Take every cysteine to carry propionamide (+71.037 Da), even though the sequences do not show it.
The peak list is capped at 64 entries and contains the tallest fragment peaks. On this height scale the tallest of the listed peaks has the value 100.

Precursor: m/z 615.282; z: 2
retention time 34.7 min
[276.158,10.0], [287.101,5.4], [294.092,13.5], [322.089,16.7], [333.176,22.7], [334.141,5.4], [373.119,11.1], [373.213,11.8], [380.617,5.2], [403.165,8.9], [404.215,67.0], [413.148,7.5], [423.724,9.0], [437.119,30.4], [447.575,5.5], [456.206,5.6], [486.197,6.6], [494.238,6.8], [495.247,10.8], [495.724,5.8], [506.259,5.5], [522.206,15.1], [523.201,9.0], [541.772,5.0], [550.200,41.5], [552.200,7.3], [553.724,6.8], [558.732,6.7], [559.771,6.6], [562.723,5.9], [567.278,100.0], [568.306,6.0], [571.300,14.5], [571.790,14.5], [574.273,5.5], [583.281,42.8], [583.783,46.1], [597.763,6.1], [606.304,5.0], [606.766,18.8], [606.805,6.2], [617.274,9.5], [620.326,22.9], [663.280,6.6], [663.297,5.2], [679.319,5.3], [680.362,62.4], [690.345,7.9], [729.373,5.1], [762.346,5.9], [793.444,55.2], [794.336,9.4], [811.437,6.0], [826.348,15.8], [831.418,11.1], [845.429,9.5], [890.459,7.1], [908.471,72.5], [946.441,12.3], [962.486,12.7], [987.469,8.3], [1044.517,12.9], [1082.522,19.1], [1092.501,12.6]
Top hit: M(ox)CDIIYAGEK
Assignment confidence: 99%
Alternative assignments: n/a
PTMs: oxidation on M1
Chemical formula: C52H84N12O18S2
Calculated mass: 1228.5468 Da
Intensity explained: 67%
Backbone bonds with an ion: 8 of 9
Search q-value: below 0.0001
Protein's organism: Homo sapiens
Cleavage: one end was not made by the enzyme
Matched peaks:
276.158: y2
333.176: y3
404.215: y4
567.278: y5
680.362: y6
793.444: y7
908.471: y8
1082.522: y9
541.772: y9^2
322.089: b2
437.119: b3
550.200: b4
663.280: b5
826.348: b6
890.459: y8-18
373.119: b3-64
762.346: b6-64
294.092: a2
522.206: a4
583.281: precursor-64^2
606.766: precursor-17^2
403.165: int CDI
583.783: precursor-64^2 iso1

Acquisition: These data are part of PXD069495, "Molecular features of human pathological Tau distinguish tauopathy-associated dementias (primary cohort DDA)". The sample material stems from Homo sapiens. The sample: material: cerebral cortex; clinical group: chronic traumatic encephalopathy; extract: sarkosyl-insoluble fraction. Digestion was done with trypsin. The spectra were recorded on timsTOF Pro.